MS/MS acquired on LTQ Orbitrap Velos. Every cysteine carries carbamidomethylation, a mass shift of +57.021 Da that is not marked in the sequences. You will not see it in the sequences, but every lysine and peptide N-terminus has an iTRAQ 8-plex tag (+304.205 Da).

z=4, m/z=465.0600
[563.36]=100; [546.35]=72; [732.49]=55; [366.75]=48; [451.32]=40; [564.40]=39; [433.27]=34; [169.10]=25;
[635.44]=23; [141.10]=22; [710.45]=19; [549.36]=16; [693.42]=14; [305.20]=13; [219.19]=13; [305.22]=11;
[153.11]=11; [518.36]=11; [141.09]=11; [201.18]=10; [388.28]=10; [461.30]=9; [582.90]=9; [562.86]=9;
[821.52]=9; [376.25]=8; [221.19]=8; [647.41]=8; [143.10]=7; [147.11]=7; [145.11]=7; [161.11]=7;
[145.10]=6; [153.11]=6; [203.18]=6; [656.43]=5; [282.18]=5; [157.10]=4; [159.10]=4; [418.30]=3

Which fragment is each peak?
141.10 is internal PA-CO, 169.10 is internal PA, 282.18 is internal PAL, 305.22 is cleaved tag, 366.75 is y4²⁺, 376.25 is b1, 433.27 is b2, 451.32 is y1, 518.36 is a3, 546.35 is b3, 563.36 is b5²⁺, 564.40 is y2, 582.90 is y5²⁺, 635.44 is y3, 647.41 is b7²⁺, 656.43 is y6²⁺, 693.42 is b4, 732.49 is y4

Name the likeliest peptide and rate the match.
AGLFKPALK, 99%

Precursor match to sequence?
We calculate m/z 465.0577, so the error is +5.0 ppm.